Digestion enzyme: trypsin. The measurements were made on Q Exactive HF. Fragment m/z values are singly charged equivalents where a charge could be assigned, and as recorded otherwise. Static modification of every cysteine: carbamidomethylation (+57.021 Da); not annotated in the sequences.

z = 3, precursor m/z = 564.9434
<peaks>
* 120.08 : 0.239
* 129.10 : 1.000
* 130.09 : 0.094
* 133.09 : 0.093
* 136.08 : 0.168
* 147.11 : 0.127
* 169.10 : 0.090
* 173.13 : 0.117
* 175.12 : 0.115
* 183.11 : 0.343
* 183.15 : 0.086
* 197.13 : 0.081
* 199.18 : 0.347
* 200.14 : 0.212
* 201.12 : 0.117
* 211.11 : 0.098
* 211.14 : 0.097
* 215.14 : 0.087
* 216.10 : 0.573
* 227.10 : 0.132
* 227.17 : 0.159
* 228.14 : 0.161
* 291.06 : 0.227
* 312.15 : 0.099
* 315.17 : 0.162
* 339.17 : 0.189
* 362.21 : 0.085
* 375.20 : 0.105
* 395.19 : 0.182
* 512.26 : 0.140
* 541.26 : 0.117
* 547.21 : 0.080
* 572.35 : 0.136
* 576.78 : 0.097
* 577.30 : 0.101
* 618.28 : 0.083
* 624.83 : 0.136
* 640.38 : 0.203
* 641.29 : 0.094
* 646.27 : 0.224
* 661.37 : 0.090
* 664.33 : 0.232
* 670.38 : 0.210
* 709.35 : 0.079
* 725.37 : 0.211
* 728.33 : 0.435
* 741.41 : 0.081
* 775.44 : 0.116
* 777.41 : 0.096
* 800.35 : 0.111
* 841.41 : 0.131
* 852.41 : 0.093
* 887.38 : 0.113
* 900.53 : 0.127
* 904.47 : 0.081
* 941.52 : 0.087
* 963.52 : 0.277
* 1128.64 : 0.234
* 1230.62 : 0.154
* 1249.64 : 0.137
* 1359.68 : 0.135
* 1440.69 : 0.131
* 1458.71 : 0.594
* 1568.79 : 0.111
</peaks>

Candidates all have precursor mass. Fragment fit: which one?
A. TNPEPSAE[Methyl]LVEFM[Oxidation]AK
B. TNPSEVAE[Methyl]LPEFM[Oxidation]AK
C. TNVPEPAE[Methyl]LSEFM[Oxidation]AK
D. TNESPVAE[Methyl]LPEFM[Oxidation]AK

The answer is C.

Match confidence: 0.90
Annotated peaks: 129.10 -> y1-H2O; 216.10 -> b2; 728.33 -> y6; 120.08 -> imm(F); 664.33 -> y6-CH4SO; 200.14 -> y2-H2O; 395.19 -> b4-NH3; 315.17 -> b3; 512.26 -> y4; 841.41 -> y7; 147.11 -> y1; 541.26 -> b5; 201.12 -> y2-NH3; 577.30 -> y5-CH4SO; 312.15 -> internal PAE[Methyl]; 576.78 -> y10++; 641.29 -> y5; 130.09 -> y1-NH3; 852.41 -> b8; 709.35 -> b7